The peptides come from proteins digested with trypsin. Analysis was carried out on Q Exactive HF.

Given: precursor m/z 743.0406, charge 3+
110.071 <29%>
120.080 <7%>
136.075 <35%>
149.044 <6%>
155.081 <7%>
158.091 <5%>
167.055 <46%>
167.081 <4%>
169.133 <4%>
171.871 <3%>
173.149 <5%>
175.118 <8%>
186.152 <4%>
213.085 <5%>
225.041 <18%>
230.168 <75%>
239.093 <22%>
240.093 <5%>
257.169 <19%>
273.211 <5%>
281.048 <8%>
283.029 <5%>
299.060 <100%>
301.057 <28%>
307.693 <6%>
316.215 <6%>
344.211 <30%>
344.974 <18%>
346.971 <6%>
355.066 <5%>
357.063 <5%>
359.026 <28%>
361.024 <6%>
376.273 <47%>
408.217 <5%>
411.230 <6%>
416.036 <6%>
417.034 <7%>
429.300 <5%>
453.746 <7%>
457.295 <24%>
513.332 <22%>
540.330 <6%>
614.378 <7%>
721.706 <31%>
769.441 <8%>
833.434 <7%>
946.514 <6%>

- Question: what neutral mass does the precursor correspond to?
  2226.100 Da, which is the difference m/z − 1.00728 multiplied by 3.

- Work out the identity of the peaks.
  y1+ +K(+229.16) 376.273, y2+ +H 513.332, y2++ 257.169, y3+ +T 614.378, y3++ 307.693, y5++ +YE 453.746, b1+ +(+229.16)-N 344.211, b2+ +L 457.295, b5+ +M(+15.99)QT 833.434, b6+ +L 946.514, b3-CH4SO+ 540.330, b5-CH4SO+ 769.441, a1+ 316.215, a2+ 429.300, precursor-CH4SO+++ 721.706, immonium H 110.071, immonium Y 136.075, whole tag 230.168

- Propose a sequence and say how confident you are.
  (+229.16)-NLM(+15.99)QTLMEDYETHK(+229.16) [almost certain]

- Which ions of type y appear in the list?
  y1, y2, y3 and y5.